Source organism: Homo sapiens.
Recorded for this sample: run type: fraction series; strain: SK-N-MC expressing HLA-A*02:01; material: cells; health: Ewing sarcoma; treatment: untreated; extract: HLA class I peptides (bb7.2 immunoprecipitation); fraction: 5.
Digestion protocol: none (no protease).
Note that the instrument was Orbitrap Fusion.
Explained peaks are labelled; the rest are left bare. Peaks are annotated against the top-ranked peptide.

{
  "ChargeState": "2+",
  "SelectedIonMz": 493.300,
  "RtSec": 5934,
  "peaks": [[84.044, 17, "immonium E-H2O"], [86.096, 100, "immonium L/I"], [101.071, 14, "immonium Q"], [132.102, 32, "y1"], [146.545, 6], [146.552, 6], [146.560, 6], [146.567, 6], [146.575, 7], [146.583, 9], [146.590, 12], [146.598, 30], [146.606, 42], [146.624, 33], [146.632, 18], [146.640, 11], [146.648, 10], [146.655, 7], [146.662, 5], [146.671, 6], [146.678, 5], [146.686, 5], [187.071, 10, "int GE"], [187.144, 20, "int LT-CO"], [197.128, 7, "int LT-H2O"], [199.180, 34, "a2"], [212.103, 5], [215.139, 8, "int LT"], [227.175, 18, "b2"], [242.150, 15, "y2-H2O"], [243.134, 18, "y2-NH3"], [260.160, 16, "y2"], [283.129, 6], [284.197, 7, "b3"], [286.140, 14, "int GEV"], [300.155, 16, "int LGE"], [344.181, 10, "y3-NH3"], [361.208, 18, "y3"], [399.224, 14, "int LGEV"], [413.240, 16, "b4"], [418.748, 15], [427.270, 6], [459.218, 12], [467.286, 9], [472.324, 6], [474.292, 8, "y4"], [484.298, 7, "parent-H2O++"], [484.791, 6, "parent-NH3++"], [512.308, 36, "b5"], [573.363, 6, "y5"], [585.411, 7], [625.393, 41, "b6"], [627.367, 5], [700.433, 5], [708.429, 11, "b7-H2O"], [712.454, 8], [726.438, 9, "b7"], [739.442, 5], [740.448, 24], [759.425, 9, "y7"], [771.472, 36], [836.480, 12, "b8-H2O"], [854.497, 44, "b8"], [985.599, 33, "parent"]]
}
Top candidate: LLGEVLTQL (99%)
Calculated mass: 984.5855 Da
Explained intensity: 63%
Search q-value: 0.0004
From protein: Cullin-1 (CUL1, Q13616)